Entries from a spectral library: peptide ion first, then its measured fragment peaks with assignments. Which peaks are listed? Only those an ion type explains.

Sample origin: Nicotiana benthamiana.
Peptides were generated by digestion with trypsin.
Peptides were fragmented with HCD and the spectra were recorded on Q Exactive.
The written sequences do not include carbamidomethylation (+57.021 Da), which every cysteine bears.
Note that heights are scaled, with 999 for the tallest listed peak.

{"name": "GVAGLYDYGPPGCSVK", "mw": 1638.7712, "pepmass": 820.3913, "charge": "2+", "mz_values": [157.10,171.11,228.13,242.15,252.13,257.16,285.15,333.21,370.24,398.24,493.24,550.26,647.32,744.37,801.39,964.45,1079.48,1242.54,1412.64], "intensity_values": [141,133,173,151,84,101,218,71,393,182,71,85,215,999,990,599,907,932,145], "ion": ["b2+","VA internal","b3+","AGL internal","GPP internal","a4+","b4+","y3+","a5+","b5+","y4+","y5+","y6+","y7+","y8+","y9+","y10+","y11+","y13+"]}
How sure: 99%